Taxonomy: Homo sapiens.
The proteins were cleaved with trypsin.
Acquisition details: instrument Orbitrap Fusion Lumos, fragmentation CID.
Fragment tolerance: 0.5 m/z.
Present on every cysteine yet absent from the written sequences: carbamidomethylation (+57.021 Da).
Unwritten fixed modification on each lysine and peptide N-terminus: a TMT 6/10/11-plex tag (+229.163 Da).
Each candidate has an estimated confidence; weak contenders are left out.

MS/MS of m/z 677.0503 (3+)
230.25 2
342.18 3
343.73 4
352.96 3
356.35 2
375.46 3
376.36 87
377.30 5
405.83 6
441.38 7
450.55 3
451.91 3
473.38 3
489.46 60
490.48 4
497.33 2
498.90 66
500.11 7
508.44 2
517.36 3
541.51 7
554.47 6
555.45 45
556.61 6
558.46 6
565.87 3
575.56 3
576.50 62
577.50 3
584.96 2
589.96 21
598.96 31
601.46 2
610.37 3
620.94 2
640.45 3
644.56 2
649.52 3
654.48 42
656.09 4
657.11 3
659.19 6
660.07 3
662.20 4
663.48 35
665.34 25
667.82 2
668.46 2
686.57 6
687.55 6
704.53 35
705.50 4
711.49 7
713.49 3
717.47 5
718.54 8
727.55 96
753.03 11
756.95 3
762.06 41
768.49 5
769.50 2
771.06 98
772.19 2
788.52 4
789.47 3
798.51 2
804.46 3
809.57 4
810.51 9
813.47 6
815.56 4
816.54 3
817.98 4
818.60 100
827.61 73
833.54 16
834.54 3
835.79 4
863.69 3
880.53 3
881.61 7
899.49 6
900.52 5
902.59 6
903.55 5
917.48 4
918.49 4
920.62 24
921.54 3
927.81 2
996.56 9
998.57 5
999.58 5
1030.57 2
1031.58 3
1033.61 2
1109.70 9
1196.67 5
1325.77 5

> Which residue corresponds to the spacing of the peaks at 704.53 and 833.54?
The residue mass of glutamate (E) is 129.04, which matches the gap of 129.01.

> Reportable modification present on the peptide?
None to report.

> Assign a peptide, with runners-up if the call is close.
HSSGIVADLSEQSLK
How sure: firm, 99%

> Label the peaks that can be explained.
376.36 y1 | 377.30 y1+i | 441.38 b7^2 | 489.46 y2 | 490.48 y2+i | 498.90 b8^2 | 517.36 y7^2 | 541.51 b3 | 555.45 b9^2 | 558.46 y3-H2O | 576.50 y3 | 577.50 y3+i | 589.96 b10-H2O^2 | 598.96 b10^2 | 610.37 y9^2 | 654.48 b11-H2O^2 | 663.48 b11^2 | 704.53 y4 | 705.50 y4+i | 711.49 b5 | 718.54 b12-H2O^2 | 727.55 b12^2 | 762.06 b13-H2O^2 | 771.06 b13^2 | 788.52 y13^2 | 810.51 b6 | 815.56 y5-H2O | 818.60 b14-H2O^2 | 827.61 b14^2 | 833.54 y5 | 834.54 y5+i | 881.61 b7 | 902.59 y6-H2O | 920.62 y6 | 921.54 y6+i | 996.56 b8 | 1033.61 y7 | 1109.70 b9 | 1196.67 b10 | 1325.77 b11

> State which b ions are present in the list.
b3, b5, b6, b7, b8, b9, b10, b11, b12, b13 and b14.

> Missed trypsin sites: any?
Zero.

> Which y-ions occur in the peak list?
y1, y2, y3, y4, y5, y6, y7, y9 and y13.

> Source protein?
Protein phosphatase 1 regulatory subunit 7 (PPP1R7, Q15435), residues 35 to 49.